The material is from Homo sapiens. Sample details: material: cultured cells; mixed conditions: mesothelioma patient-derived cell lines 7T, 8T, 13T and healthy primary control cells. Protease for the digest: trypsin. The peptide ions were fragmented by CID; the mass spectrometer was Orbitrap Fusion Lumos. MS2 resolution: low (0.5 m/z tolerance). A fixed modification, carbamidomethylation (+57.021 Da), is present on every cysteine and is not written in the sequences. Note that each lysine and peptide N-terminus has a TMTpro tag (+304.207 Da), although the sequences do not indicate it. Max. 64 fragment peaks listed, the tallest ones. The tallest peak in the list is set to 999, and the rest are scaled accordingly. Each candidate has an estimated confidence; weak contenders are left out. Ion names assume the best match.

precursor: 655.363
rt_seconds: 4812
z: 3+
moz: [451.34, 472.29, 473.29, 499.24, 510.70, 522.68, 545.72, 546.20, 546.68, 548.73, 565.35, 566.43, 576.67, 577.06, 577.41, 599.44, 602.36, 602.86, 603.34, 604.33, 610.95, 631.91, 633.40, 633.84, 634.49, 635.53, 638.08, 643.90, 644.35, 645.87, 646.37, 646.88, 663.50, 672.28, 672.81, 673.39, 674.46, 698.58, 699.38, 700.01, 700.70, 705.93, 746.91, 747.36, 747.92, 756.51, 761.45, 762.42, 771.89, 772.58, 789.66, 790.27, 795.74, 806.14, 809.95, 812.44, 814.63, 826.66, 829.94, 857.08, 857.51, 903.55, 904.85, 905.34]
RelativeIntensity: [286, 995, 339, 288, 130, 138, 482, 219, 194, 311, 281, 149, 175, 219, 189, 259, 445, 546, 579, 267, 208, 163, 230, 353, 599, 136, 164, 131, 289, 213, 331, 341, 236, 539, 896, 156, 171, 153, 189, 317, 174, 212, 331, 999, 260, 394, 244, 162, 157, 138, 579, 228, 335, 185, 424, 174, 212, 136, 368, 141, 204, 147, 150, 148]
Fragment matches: 451.34 a2, 472.29 y4, 545.72 b8++, 602.36 b9++, 603.34 y5, 604.33 y5 13C, 645.87 b10++, 674.46 y6, 747.36 b12++, 761.45 y7, 795.74 b13++
Sequence: SSQVAIEALSAMPTVR 0.90
Elemental formula: C78[13C]7H147N21[15N]2O27S; Calculated monoisotopic mass: 1963.0733 Da; Matched intensity: 27%; Bond coverage: 6 of 15; Source protein: Antigen peptide transporter 1 (TAP1, Q03518); Position in protein: 363-378; Protein's organism: Homo sapiens; Observed mass: 1963.067 Da; Residues the ladder does not order: S1-A8, T14-R16